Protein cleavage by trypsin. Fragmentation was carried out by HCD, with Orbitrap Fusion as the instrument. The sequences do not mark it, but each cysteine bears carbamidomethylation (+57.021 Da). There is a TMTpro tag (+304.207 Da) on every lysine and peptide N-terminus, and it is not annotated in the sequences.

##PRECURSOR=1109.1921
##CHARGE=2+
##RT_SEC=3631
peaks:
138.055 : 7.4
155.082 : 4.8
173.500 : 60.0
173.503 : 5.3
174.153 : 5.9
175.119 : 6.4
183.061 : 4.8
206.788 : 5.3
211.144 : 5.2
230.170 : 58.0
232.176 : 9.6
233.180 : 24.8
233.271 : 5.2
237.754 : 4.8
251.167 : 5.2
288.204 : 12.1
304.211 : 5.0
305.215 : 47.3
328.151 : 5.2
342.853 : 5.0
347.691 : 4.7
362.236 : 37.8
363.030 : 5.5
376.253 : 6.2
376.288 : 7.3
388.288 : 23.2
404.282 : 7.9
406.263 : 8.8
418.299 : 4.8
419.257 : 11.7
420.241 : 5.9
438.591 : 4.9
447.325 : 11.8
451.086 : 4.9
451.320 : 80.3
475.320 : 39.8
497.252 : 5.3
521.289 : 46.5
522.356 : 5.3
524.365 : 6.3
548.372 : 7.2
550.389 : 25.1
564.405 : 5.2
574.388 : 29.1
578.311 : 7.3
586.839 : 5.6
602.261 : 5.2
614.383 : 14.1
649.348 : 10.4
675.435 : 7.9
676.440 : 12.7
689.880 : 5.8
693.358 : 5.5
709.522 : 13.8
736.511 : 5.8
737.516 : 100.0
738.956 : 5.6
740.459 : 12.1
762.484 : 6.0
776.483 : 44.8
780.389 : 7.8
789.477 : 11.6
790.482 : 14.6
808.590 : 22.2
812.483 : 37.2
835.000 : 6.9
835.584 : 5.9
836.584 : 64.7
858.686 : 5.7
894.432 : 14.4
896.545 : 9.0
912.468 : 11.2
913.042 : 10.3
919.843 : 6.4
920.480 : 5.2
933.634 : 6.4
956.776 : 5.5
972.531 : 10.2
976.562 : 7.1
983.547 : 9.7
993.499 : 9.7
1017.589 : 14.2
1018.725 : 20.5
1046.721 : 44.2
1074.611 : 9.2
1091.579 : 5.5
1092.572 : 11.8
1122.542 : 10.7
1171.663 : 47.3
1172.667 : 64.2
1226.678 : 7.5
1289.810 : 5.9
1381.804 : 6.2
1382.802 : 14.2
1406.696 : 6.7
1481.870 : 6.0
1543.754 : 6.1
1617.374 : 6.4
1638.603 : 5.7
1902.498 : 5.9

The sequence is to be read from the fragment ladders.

Given a precursor m/z of 1109.1921 and a charge of 2+, the neutral mass equals 2216.370 Da.

y-ion series, C-terminus onward, starting at 19.018 (water plus a proton):
y1 451.320: +432.302 = K(+304.21)
y2 550.389: +99.069 = V
y4 776.483: +226.094 = a mass that would fit E + P
y(n) 1017.589: +241.106 = a gap, left open
y(n) 1074.611: +57.022 = G
y(n) 1171.663: +97.052 = P
y(n) 1381.804: +210.141 = a mass that would fit L/I + P
Remainder from the last y ion to MH+: 835.57 = a mass that would fit K(+304.21) + V, after taking off the terminal +304.21

The b ladder begins at 1.007 (a proton) and is read from the N-terminus:
b1 737.516: +736.509 = K(+304.21) with the terminal +304.21
b2 836.584: +99.068 = V
b3 933.634: +97.050 = P
b4 1046.721: +113.087 = L/I

These steps get as far as KVPLPG{241.106}{226.094}VK, leaving the gaps open. Any L could be I.

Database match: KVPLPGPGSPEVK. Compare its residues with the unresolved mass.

The gap of 241.106 is PGS, calculated 241.106.
The gap of 226.094 is PE, calculated 226.095.
Total: 2216.371 Da calculated, 2216.370 Da from the precursor.

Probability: 99%
What each peak is:
305.215 cleaved tag
451.320 y1
550.389 y2
709.522 a1
737.516 b1
776.483 y4
808.590 a2
836.584 b2
933.634 b3
1017.589 y7
1018.725 a4
1046.721 b4
1074.611 y8
1171.663 y9
1172.667 y9 iso1
1381.804 y11